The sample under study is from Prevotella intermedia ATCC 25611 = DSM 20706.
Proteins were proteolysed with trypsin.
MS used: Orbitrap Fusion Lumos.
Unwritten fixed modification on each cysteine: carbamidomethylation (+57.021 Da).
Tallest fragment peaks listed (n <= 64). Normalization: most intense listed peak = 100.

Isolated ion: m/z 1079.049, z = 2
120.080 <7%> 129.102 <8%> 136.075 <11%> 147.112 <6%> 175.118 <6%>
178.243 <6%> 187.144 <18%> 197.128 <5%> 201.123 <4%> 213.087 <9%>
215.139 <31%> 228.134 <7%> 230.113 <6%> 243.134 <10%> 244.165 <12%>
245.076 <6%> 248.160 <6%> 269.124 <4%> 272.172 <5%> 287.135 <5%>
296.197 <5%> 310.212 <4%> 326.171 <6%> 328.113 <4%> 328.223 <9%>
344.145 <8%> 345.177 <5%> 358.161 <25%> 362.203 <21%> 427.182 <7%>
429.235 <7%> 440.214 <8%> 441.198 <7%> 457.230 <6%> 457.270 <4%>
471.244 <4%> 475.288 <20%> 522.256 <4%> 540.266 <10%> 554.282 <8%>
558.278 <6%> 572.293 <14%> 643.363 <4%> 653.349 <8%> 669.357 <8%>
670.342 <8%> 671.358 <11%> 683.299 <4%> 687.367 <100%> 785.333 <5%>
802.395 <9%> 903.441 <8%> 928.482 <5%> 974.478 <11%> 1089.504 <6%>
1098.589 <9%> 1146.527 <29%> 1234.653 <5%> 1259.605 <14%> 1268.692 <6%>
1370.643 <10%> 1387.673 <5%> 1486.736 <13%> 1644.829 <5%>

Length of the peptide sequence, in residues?
20 residues long.

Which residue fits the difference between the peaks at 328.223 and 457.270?
Spacing 129.047 -> glutamate (E), residue mass 129.043.

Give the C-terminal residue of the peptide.
Lysine (K).

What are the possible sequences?
TLIEDVVQLGDATDPDINTK
Chance of being right: 99%
Runners-up: n/a

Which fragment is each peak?
ion	m/z
y6	687.367
b2	215.139
y11	1146.527
int. IED	358.161
y3	362.203
y4	475.288
a2	187.144
y12	1259.605
b5	572.293
y14	1486.736
b6	671.358
y9	974.478
y13-NH3	1370.643
int. IE	243.134
b3	328.223
y7	802.395
int. DP	213.087
b5-H2O	554.282
y8	903.441
y1-H2O	129.102
int. PDIN	440.214
int. EDV	344.145
y6-H2O	669.357
y6-NH3	670.342
b6-H2O	653.349
int. VQ	228.134
int. DPDI	441.198
y2	248.160
int. IEDV	457.230
y1	147.112
int. PDI	326.171
int. ED	245.076
y10	1089.504
b2-H2O	197.128
y3-NH3	345.177
y13	1387.673
a6	643.363
int. DPD	328.113
int. LIED	471.244
b4	457.270
b3-H2O	310.212

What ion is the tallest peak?
That's y6 at m/z 687.367, in other words the last 6 residues (PDINTK), charge 1+.

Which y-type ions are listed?
y1, y2, y3, y4, y6, y7, y8, y9, y10, y11, y12, y13 and y14.